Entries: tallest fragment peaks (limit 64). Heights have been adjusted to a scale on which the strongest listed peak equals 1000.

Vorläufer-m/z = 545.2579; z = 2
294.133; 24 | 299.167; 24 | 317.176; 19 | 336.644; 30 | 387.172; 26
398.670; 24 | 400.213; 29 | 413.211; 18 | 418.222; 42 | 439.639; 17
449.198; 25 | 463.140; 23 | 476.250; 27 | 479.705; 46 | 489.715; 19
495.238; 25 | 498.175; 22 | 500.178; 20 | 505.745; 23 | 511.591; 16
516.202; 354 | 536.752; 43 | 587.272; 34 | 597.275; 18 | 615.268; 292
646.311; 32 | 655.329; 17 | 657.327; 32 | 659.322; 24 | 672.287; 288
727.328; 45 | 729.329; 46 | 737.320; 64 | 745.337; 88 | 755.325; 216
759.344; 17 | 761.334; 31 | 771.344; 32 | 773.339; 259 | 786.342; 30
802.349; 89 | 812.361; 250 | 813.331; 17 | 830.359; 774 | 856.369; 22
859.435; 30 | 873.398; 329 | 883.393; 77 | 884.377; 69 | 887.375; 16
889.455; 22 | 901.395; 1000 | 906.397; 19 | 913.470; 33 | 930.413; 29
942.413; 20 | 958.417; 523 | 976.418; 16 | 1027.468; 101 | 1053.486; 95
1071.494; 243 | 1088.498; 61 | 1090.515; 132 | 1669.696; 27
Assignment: REDDVGTGAGL
Match confidence: 99%
Mods: none | Chemical formula: C43H72N14O19 | Calculated monoisotopic mass: 1088.5098 Da | Error: -7.9 ppm | Protein: T-complex protein 1 subunit gamma (CCT3, P49368) | Measured neutral mass: 1088.501 Da
Explained peaks: {"y4": 317.176, "y5": 418.222, "b4": 516.202, "b5": 615.268, "b6": 672.287, "b6^2": 336.644, "b7": 773.339, "b7^2": 387.172, "b8": 830.359, "b9": 901.395, "b10": 958.417, "b10^2": 479.705, "y4-18": 299.167, "y5-18": 400.213, "y9-18": 786.342, "b7-18": 755.325, "b8-18": 812.361, "b8-17": 813.331, "b9-18": 883.393, "b9-17": 884.377, "a5": 587.272, "a7": 745.337, "a9": 873.398, "a10": 930.413, "prec-17^2": 536.752}

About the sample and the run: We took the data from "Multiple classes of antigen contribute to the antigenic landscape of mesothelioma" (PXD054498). This one is from Homo sapiens. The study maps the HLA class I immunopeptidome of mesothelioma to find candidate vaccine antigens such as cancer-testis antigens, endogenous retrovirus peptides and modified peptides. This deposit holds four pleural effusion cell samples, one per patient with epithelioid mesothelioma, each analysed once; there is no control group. Keep in mind that nobody digested this sample with a protease before measuring it. Spectra were acquired on Bruker Daltonics timsTOF series.